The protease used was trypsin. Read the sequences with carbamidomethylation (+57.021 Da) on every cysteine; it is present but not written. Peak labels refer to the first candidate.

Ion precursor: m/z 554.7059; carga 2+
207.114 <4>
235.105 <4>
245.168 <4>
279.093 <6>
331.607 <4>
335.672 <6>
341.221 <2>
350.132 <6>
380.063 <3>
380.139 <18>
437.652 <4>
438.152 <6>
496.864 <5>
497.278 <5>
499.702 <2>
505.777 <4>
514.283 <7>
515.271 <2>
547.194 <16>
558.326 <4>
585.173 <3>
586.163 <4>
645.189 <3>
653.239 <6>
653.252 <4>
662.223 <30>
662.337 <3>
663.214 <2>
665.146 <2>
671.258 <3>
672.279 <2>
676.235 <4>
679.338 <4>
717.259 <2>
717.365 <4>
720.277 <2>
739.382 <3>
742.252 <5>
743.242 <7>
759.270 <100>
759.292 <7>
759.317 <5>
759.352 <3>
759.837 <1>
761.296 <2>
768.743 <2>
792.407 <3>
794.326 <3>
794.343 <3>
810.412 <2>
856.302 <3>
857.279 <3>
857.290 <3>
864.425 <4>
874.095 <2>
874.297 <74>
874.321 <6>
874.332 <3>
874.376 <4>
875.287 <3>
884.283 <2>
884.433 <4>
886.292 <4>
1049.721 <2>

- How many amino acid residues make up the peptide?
  Its length is 8 residues.

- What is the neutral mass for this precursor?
  1107.397 Da, obtained as 2 × (m/z − 1.00728).

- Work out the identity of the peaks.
  y3 at 547.194, y4 at 662.223, y4²⁺ at 331.607, y5 at 759.270, y5²⁺ at 380.139, y6 at 874.297, y6²⁺ at 437.652, b2 at 235.105, b3 at 350.132, y4-NH3 at 645.189, y5-NH3 at 742.252, y6-H2O at 856.302, y6-NH3 at 857.279, a2 at 207.114

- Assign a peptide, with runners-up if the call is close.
  AYDPDY[+79.9663]ER
Estimated confidence: confident, 99%

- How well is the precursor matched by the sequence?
  m/z (calc) = 554.7028; error = +5.6 ppm.

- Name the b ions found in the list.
  b2 and b3.

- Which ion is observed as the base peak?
  The identity of the m/z 759.270 peak is y5: the last 5 residues (PDYER), charge 1+.